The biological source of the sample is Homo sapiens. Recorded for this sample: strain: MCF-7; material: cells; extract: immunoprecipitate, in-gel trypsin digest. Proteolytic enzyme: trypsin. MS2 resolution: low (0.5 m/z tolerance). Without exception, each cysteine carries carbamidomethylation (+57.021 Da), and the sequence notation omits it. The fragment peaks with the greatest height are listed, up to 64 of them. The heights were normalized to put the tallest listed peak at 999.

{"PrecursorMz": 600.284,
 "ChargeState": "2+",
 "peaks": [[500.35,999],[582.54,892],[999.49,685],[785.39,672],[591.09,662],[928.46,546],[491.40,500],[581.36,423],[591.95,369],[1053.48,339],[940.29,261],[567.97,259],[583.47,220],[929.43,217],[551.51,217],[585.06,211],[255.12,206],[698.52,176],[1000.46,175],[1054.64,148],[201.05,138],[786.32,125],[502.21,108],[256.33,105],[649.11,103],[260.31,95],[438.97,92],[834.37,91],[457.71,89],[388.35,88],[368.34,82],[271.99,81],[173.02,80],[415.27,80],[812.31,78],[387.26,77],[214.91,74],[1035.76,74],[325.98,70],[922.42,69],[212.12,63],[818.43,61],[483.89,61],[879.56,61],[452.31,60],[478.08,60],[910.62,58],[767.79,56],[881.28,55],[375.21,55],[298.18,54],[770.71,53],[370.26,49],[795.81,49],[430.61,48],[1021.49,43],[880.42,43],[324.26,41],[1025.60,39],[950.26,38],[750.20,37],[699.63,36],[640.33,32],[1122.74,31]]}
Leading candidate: AEAE(+14.02)SM(+15.99)YQIK - 0.90
Molecular formula: C51H82N12O19S
Monoisotopic mass: 1198.5540 Da
Matched intensity: 63%
Bond coverage: 8 of 9
Taxon: Homo sapiens
Neutral mass: 1198.553 Da
Residues the ladder does not order: A1-E2
Labelled peaks: {"500.35": "y8++", "999.49": "y8", "785.39": "y6", "591.09": "precursor-H2O++", "928.46": "y7", "491.40": "y8-H2O++", "1053.48": "b9", "940.29": "b8", "929.43": "y7 iso1", "551.51": "y4", "255.12": "b3-NH3", "698.52": "y5", "1000.46": "y8 iso1", "1054.64": "b9 iso1", "201.05": "b2", "786.32": "y6 iso1", "502.21": "b5", "649.11": "b6", "260.31": "y2", "388.35": "y3", "271.99": "b3", "173.02": "a2", "415.27": "b4", "812.31": "b7", "387.26": "a4", "922.42": "b8-H2O", "370.26": "y3-H2O", "699.63": "y5 iso1"}